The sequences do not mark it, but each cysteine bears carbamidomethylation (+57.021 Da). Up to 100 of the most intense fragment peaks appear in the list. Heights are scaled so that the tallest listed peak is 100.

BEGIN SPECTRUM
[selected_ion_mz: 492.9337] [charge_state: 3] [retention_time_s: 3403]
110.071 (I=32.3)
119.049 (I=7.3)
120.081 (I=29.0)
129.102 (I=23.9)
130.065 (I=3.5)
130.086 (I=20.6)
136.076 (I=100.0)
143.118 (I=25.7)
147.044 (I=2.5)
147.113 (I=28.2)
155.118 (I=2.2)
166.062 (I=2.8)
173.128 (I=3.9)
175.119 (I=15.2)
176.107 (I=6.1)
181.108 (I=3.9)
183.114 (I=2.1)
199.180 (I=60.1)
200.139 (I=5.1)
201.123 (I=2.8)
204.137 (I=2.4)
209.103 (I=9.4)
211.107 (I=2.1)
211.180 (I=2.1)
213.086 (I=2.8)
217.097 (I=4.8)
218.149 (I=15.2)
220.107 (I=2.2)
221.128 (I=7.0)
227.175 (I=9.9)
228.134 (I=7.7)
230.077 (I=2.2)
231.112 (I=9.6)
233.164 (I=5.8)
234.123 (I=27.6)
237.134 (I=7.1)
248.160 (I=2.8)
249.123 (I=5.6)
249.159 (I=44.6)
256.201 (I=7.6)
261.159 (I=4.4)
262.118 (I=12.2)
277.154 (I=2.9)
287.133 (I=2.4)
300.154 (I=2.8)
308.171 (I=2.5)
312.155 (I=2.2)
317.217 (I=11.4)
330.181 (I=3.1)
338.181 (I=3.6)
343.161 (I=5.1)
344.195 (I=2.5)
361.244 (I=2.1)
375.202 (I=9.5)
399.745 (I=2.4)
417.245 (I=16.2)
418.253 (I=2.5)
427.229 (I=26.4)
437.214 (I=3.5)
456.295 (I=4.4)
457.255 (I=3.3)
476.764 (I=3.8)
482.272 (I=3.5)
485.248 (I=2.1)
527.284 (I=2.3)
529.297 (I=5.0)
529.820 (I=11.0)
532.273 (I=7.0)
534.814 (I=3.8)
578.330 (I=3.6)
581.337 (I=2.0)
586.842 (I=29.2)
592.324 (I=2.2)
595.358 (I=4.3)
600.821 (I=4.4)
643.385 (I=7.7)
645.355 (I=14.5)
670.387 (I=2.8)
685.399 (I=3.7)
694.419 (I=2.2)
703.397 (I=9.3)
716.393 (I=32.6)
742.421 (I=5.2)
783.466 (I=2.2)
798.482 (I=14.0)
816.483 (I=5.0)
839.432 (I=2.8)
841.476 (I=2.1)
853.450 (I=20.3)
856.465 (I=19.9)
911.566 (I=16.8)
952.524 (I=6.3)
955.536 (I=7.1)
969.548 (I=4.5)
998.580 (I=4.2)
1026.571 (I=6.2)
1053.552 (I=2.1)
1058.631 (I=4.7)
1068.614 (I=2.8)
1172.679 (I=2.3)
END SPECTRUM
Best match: YIFTVHALDIER (firm)
Mods: none; Formula: C69H105N17O19; Source protein: UPF0098 protein YbhB (ybhB, P12994); Species: Escherichia coli; Neutral mass: 1475.779 Da; Order not fixed by the main ion series: Y1-I2, I10-E11
Marked peaks:
- y1, 175.12
- y3, 417.25
- y4, 532.27
- y5, 645.36
- y6, 716.39
- y7, 853.45
- y7^2+, 427.23
- y8, 952.52
- y8^2+, 476.76
- y9^2+, 527.28
- y10^2+, 600.82
- b2, 277.15
- y2-17, 287.13
- a2, 249.16
- internal-ALD, 300.15
- internal-VHA, 308.17
- internal-TVH, 338.18
- internal-HALD, 437.21
- internal-FTVH, 485.25
- Imm-H, 110.07
- Imm-F, 120.08
- Imm-Y, 136.08

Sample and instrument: Material from Escherichia coli was analysed. Digestion of the proteins employed trypsin. MS/MS on Q Exactive, fragmentation by HCD.